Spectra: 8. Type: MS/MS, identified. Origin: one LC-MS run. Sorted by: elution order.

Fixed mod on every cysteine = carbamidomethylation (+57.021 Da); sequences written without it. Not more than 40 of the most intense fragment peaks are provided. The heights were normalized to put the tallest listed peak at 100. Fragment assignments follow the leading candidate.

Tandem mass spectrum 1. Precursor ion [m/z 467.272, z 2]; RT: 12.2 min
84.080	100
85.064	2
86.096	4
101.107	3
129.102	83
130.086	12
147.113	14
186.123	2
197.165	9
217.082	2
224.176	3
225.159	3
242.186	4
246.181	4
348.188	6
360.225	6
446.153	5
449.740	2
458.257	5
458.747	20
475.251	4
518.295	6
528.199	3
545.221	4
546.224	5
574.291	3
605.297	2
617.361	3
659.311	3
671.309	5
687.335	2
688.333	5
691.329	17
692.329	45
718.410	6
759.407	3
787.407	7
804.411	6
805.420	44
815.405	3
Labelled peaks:
y1 +K	147.113
y4 +SGG	348.188
y6 +GI	518.295
y7 +V	617.361
y8 +T	718.410
y1-18	129.102
y1-17	130.086
y2-18	186.123
a1	101.107
imm(K-17)	84.080
imm(L/I)	86.096
Top candidate: KSTVGISGGK
Assignment confidence: highly likely, 90%
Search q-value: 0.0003 | Source protein: Peptidase S49 domain-containing protein (KIW84_010733, A0A9D4YPC1) | Measured neutral mass: 932.529 Da
Likely co-fragmented peptide: KLSEDNVK, charge 2, m/z 466.76; its peaks: b2 242.186, y2 246.181, y3 360.225, y4 475.251, b6 687.335, y6 691.329, y7 804.411

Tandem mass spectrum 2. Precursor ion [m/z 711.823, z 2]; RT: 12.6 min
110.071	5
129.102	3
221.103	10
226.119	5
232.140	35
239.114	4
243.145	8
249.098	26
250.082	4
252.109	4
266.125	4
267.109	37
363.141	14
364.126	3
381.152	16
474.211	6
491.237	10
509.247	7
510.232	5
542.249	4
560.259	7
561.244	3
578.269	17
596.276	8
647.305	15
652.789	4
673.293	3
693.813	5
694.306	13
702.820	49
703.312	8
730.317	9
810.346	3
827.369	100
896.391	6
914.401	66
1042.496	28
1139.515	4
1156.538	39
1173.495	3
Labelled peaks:
y2 +GR	232.140
y4 +YD	510.232
y5 +Y	673.293
y6 +G	730.317
y7 +P	827.369
y8 +S	914.401
y9 +K	1042.496
y10 +N	1156.538
y11^2+ +H	647.305
b2 +EH	267.109
b3 +N	381.152
b4 +K	509.247
b5 +S	596.276
y7-17	810.346
y10-17	1139.515
b2-18	249.098
b3-18	363.141
b3-17	364.126
b4-18	491.237
b5-18	578.269
b8-17	896.391
b10-18	1173.495
a2	239.114
p-18^2+	702.820
p-17^2+	703.312
NK internal	243.145
HN internal	252.109
imm(H)	110.071
Top candidate: EHNKSPGYYDGR
Assignment confidence: almost certain, 99%
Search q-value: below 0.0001 | Measured neutral mass: 1421.631 Da

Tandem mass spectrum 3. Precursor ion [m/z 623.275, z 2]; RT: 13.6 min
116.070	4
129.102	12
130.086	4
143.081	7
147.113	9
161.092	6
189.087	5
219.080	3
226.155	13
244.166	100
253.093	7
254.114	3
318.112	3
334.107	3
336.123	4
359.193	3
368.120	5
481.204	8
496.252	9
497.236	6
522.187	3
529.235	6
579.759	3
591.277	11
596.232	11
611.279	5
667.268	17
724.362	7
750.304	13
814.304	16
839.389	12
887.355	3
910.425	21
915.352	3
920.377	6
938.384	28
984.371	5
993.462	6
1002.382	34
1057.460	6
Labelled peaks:
y1 +K	147.113
y2 +P	244.166
y3 +D	359.193
y4 +H	496.252
y5 +D	611.279
y6 +L	724.362
y7 +D	839.389
y8 +A	910.425
y9 +M[Oxidation]	1057.460
y9^2+	529.235
y10^2+ +T	579.759
b2 +ST	189.087
b3 +M[Oxidation]	336.123
b5 +AD	522.187
b7 +LD	750.304
b8 +H	887.355
b9 +D	1002.382
y1-18	129.102
y1-17	130.086
y2-18	226.155
y9-64	993.462
y9-64^2+	497.236
b3-18	318.112
b9-64	938.384
b9-18	984.371
a2	161.092
p-64^2+	591.277
M[Oxidation]A internal	219.080
DH internal	253.093
M[Oxidation]AD internal	334.107
DHD internal	368.120
DLDH internal	481.204
Top candidate: STM[Oxidation]ADLDHDPK
Assignment confidence: almost certain, 99%
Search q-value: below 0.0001 | Source protein: Ketoreductase domain-containing protein (KIW84_052652, A0A9D5AHQ7) | Measured neutral mass: 1244.535 Da

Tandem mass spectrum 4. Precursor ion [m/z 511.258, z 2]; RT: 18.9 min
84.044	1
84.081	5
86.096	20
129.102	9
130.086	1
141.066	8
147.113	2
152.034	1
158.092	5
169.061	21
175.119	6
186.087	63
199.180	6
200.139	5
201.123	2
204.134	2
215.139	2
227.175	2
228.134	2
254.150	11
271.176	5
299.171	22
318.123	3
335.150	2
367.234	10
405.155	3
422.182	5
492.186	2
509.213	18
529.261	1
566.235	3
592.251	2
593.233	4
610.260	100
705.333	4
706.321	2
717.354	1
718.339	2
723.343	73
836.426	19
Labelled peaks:
y1 +R	175.119
y2 +C	335.150
y3 +S	422.182
y4 +S	509.213
y5 +T	610.260
y6 +I	723.343
y7 +I	836.426
b2 +AN	186.087
b3 +I	299.171
y2-17	318.123
y3-17	405.155
y4-17	492.186
y5-18	592.251
y5-17	593.233
y6-18	705.333
y6-17	706.321
b2-17	169.061
a2	158.092
a3	271.176
II-28 internal	199.180
NI-28 internal	200.139
IT internal	215.139
II internal	227.175
NI internal	228.134
imm(L/I)	86.096
Top candidate: ANIITSSCR
Assignment confidence: almost certain, 99%
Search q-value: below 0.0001 | Source protein: Zinc protease PQQL-like (KIW84_070554, A0A9D4VG01) | Measured neutral mass: 1020.501 Da

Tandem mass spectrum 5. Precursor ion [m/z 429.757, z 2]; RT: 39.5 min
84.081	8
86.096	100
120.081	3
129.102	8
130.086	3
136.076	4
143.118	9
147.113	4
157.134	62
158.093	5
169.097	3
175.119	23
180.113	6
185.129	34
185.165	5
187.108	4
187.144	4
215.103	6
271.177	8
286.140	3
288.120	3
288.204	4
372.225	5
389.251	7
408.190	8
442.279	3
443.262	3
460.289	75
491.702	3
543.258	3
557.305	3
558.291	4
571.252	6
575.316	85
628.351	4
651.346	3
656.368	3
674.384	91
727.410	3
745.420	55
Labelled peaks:
y1 +R	175.119
y2 +L	288.204
y3 +T	389.251
y4 +A	460.289
y5 +D	575.316
y6 +V	674.384
y7 +A	745.420
b2 +LA	185.129
y1-17	158.093
y2-17	271.177
y3-17	372.225
y4-18	442.279
y4-17	443.262
y5-18	557.305
y5-17	558.291
y6-18	656.368
y7-18	727.410
a2	157.134
VD-28 internal	187.108
VD internal	215.103
AVD internal	286.140
DAT internal	288.120
imm(L/I)	86.096
Top candidate: LAVDATLR
Assignment confidence: almost certain, 99%
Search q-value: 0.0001 | Source protein: Magnesium-chelatase subunit ChlD, chloroplastic (CHLD, O22437) | Measured neutral mass: 857.499 Da

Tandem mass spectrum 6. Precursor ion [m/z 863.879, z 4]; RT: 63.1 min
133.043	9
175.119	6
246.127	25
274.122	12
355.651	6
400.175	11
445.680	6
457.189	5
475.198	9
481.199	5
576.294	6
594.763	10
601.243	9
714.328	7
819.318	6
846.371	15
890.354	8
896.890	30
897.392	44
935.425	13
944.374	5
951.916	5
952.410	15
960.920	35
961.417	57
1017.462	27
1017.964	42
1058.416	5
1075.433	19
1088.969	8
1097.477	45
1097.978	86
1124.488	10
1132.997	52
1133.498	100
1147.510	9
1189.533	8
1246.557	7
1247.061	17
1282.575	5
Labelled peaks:
y1 +R	175.119
y4 +CQI	576.294
y7 +ETE	935.425
y9 +PD	1147.510
y13^2+	846.371
y14^2+ +T	896.890
y15^2+ +Q	960.920
y16^2+ +L	1017.462
y17^2+ +C	1097.477
y18^2+ +A	1132.997
y19^2+ +I	1189.533
y20^2+ +N	1246.557
b2 +CL	274.122
b4 +SN	475.198
b7 +PSC	819.318
b8 +A	890.354
b10 +AN	1075.433
y15-18^2+	951.916
y15-17^2+	952.410
y17-17^2+	1088.969
y18-17^2+	1124.488
b4-18	457.189
a1	133.043
a2	246.127
PSCAAN internal	601.243
y14^2+ iso1	897.392
y15^2+ iso1	961.417
y16^2+ iso1	1017.964
y17^2+ iso1	1097.978
y18^2+ iso1	1133.498
y20^2+ iso1	1247.061
Top candidate: CLSNPSCAANIACLQTCNNRPDETECQIR
Assignment confidence: almost certain, 99%
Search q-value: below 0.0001 | Measured neutral mass: 3451.487 Da

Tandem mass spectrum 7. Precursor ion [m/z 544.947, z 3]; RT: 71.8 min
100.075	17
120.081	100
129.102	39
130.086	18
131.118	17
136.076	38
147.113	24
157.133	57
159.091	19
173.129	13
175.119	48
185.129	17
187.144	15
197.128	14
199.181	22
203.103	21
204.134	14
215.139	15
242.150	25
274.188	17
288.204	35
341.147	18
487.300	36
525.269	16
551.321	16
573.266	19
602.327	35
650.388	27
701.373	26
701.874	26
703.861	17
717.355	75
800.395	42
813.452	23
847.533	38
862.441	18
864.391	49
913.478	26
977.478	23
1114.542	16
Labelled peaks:
y1 +R	175.119
y2 +V	274.188
y4 +NV	487.300
y5 +D	602.327
y6 +D	717.355
y7 +M[Oxidation]	864.391
y8 +L	977.478
b2 +AL	185.129
y7-64	800.395
y8-64	913.478
b5-18	525.269
a2	157.133
Top candidate: ALEQTLLM[Oxidation]DDNVVR
Assignment confidence: almost certain, 99%
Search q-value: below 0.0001 | Source protein: 40S ribosomal protein S6 (KIW84_070690, A0A9D4ZS65) | Measured neutral mass: 1631.819 Da

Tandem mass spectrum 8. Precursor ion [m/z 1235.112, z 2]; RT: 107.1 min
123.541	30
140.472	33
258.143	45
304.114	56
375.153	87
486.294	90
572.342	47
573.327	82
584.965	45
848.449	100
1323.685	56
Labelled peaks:
y4	486.294
y5 +S	573.327
y7 +FQ	848.449
y11	1323.685
b3 +STD	304.114
b4 +A	375.153
y2-18	258.143
Top candidate: STDAIQENSSLFNTIFQSPLEK
Assignment confidence: highly likely, 90%
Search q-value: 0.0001 | Source protein: Chalcone-flavonone isomerase family protein (KIW84_010063, A0A9D5BDS0) | Measured neutral mass: 2468.209 Da

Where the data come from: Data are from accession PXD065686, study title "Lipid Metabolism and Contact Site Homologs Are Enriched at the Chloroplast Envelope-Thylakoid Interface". The sample was prepared from Lathyrus oleraceus. Conditions of this sample: material: chloroplast membrane fraction; extract: sucrose gradient membrane fraction, in-gel tryptic digest. enzyme=trypsin. Data were collected on Orbitrap Eclipse.